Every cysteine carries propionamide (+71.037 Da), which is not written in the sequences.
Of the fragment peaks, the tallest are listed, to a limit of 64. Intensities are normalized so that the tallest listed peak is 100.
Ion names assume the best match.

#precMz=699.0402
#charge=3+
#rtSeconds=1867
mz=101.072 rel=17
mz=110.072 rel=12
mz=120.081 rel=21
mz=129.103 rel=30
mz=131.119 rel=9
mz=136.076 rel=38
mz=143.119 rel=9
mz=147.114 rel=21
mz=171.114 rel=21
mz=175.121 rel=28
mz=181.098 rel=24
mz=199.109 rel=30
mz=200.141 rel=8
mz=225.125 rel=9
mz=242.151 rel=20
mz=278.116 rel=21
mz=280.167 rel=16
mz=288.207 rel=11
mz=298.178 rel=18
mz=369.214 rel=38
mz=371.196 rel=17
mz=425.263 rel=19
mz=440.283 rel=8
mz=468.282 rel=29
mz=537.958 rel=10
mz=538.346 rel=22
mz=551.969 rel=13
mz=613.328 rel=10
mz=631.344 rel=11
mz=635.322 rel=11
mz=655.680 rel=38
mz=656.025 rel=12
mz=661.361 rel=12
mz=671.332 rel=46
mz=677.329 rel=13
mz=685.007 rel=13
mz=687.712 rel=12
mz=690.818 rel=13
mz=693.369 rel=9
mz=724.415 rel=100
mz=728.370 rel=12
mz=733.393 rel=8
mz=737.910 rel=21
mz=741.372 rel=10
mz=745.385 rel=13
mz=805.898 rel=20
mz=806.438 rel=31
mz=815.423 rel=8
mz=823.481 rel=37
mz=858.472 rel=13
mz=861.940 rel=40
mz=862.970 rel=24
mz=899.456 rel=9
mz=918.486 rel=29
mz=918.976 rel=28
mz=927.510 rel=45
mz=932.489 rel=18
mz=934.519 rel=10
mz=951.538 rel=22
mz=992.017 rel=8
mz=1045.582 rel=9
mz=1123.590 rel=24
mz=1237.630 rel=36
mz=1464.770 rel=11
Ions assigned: y6 = 724.42 | imm(Y) = 136.08 | b4 = 369.21 | y7 = 823.48 | y11 = 1237.63 | b2 = 199.11 | b5 = 468.28 | y1 = 175.12 | b2-H2O = 181.10 | y10 = 1123.59 | y8 = 951.54 | y4 = 538.35 | a2 = 171.11 | internal YN = 278.12 | y14-NH3++ = 805.90 | y3 = 425.26 | b3 = 298.18 | imm(Q) = 101.07 | b3-H2O = 280.17 | b7 = 745.39 | b8 = 858.47 | b7-NH3 = 728.37 | imm(H) = 110.07 | y13 = 1464.77 | b6 = 631.34 | y2 = 288.21 | y8-NH3 = 934.52 | b6-H2O = 613.33 | precursor-NH3+++ = 693.37 | y16++ = 899.46
Top hit: PTVAVYNINGDQVGEIHLR - near certain, 99%
Precursor error: +6.2 ppm
Observed mass: 2094.099 Da
Order not shown by the fragments: P1-T2, G10-D11, G14-E15

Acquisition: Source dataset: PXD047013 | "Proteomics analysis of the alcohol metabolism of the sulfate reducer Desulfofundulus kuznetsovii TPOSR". Material from Desulfofundulus sp. TPOSR was analysed. Sample conditions: strain: TPOSR (DSM 110707); genome: GCF_011393055.1; material: cells; treatment: lactate (20 mM) as electron donor; time: mid-exponential phase. Protease: trypsin. Measured on Orbitrap Exploris 480 (HCD).